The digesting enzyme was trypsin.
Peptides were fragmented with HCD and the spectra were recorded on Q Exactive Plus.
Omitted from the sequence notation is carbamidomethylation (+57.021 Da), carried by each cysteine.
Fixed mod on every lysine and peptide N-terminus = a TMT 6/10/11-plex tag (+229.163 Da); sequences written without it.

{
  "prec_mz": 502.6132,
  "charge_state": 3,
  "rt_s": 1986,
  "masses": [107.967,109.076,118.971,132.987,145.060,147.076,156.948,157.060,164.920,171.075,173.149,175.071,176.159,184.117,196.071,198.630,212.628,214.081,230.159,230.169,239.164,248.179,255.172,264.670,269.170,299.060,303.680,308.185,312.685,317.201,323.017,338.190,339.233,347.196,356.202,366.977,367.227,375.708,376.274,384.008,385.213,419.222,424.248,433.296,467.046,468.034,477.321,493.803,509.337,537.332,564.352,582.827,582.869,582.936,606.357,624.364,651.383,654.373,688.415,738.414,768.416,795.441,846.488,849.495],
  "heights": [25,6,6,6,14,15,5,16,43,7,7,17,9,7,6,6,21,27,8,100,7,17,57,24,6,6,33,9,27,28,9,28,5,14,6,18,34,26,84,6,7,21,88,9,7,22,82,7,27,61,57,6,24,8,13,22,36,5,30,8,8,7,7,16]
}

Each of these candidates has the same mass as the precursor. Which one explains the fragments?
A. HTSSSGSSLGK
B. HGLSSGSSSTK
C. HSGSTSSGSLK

Candidate B, HGLSSGSSSTK. Matches (b and y ions) = 4 for A, 17 for B and 3 for C.

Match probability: 99%
Labelled peaks: 145.060 (internal-SG) | 147.076 (internal-SS-CO) | 157.060 (internal-SS-H2O) | 175.071 (internal-SS) | 184.117 (b1++) | 212.628 (b2++) | 230.159 (y2-H2O++) | 230.169 (tag ion) | 239.164 (y2++) | 269.170 (b3++) | 303.680 (b4-H2O++) | 312.685 (b4++) | 339.233 (a1) | 347.196 (b5-H2O++) | 356.202 (b5++) | 367.227 (b1) | 375.708 (b6-H2O++) | 376.274 (y1) | 419.222 (b7-H2O++) | 424.248 (b2) | 477.321 (y2) | 509.337 (a3) | 537.332 (b3) | 564.352 (y3) | 606.357 (b4-H2O) | 624.364 (b4) | 651.383 (y4) | 738.414 (y5) | 768.416 (b6) | 795.441 (y6)